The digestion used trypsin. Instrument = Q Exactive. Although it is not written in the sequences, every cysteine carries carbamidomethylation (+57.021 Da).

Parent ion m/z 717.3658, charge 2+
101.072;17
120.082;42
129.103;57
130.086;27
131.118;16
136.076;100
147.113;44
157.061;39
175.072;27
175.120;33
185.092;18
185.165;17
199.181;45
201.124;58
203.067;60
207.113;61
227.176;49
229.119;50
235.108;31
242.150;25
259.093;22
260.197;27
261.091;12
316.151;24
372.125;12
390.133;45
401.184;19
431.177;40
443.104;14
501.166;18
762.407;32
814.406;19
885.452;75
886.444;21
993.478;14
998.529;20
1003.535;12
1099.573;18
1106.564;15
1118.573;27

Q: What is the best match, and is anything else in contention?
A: SDLDLQMEEIIK (99%)

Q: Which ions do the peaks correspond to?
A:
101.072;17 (imm. Q)
120.082;42 (?)
129.103;57 (y1-H2O)
130.086;27 (y1-NH3)
131.118;16 (?)
136.076;100 (?)
147.113;44 (y1)
157.061;39 (?)
175.072;27 (a2)
175.120;33 (?)
185.092;18 (?)
185.165;17 (?)
199.181;45 (?)
201.124;58 (?)
203.067;60 (b2)
207.113;61 (?)
227.176;49 (?)
229.119;50 (?)
235.108;31 (?)
242.150;25 (?)
259.093;22 (?)
260.197;27 (y2)
261.091;12 (?)
316.151;24 (b3)
372.125;12 (MEE-H2O internal)
390.133;45 (MEE internal)
401.184;19 (?)
431.177;40 (b4)
443.104;14 (?)
501.166;18 (?)
762.407;32 (y6)
814.406;19 (?)
885.452;75 (?)
886.444;21 (?)
993.478;14 (?)
998.529;20 (?)
1003.535;12 (?)
1099.573;18 (?)
1106.564;15 (?)
1118.573;27 (y9)
Apparently also in the isolation window: AYTTIAEIYFSR (2+, m/z 717.87): y1 175.120, b2 235.108, y6 814.406, y7 885.452, y8 998.529, y9 1099.573